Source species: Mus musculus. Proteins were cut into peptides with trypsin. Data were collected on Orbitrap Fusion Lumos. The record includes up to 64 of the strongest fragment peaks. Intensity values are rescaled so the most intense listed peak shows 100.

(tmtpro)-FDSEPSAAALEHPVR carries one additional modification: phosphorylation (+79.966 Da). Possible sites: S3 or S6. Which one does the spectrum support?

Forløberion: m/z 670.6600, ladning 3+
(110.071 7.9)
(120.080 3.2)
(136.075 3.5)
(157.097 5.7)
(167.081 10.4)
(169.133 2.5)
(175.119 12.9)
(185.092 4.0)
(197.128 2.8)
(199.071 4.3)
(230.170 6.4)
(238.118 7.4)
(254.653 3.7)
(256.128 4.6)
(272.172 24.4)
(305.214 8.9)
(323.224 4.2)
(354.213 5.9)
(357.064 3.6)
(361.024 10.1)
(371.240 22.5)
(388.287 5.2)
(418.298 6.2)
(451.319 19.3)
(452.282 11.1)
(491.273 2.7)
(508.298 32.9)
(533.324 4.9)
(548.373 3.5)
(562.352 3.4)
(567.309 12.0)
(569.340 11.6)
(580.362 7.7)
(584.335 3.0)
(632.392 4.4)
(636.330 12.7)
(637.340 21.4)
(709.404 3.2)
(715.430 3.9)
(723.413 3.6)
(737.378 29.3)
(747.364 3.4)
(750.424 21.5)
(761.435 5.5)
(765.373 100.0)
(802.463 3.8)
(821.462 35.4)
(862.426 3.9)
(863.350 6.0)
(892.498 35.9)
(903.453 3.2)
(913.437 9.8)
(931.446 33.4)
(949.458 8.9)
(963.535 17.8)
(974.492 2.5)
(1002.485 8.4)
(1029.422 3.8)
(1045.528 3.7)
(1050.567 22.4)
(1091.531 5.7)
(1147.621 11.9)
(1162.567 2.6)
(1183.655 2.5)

Position of the modification: S3. Written out: (tmtpro)-FDS(ph)EPSAAALEHPVR. Checked against b4 at 863.350, y10 at 1050.567 and y11 at 1147.621: S3 fits, no fit for S6.

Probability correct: 0.99
Labelled peaks:
  765.373 b4-H3PO4
  892.498 y8
  821.462 y7
  508.298 y4
  371.240 y3
  1050.567 y10
  750.424 y6
  637.340 y5
  963.535 y9
  175.119 y1
  636.330 b3-H3PO4
  567.309 b2
  1147.621 y11
  452.282 b1
  167.081 internal PS-H2O
  949.458 b6-H3PO4
  305.214 cleaved tag
  110.071 Imm-H
  238.118 internal PSA-H2O
  863.350 b4
  354.213 y3-NH3
  157.097 internal PS-CO
  1091.531 b8-H3PO4
  256.128 internal PSA
  185.092 internal PS
  862.426 b5-H3PO4
  1029.422 b6-H2O
  254.653 y4²⁺
  120.080 Imm-F
  197.128 internal PV
  491.273 y4-NH3
  1162.567 b9-H3PO4
  169.133 internal PV-CO